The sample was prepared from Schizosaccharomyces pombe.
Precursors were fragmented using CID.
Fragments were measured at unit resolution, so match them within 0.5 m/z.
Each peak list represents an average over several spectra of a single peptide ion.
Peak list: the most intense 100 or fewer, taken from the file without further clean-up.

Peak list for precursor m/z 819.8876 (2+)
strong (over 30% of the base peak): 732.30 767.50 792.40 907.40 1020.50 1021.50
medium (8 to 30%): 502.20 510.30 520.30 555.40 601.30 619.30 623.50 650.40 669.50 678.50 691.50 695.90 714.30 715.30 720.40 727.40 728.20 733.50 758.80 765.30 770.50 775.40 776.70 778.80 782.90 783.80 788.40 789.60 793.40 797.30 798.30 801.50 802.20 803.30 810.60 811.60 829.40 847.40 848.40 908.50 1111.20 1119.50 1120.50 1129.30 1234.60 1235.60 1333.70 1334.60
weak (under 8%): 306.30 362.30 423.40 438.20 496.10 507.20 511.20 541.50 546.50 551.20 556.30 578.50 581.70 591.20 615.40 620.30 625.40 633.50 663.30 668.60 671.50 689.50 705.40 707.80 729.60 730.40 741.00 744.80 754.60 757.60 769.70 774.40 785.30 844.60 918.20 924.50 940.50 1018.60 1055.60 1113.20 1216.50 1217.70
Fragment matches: 510.30 y4; 792.40 y7 +PNA; 907.40 y8 +D; 1020.50 y9 +L; 1119.50 y10 +V; 1234.60 y11 +D; 1333.70 y12 +V; 741.00 y13^2 +M[Oxidation]; 520.30 b5; 619.30 b6 +V; 732.30 b7 +L; 847.40 b8 +D; 774.40 y7-18; 775.40 y7-17; 502.20 b5-18; 601.30 b6-18; 714.30 b7-18; 829.40 b8-18; 591.20 a6; 511.20 y4 13C; 620.30 b6 13C; 715.30 b7-18 13C; 793.40 y7 13C; 848.40 b8 13C; 908.50 y8 13C; 1021.50 y9 13C; 1120.50 y10 13C; 1235.60 y11 13C; 1334.60 y12 13C
Best match: TGM[Oxidation]VDVLDPNASFEK, 0.99
Monoisotopic mass: 1637.7607 Da | Share of listed intensity explained: 55% | Residues the ladder does not order: T1-G2, P9-A11, S12-K15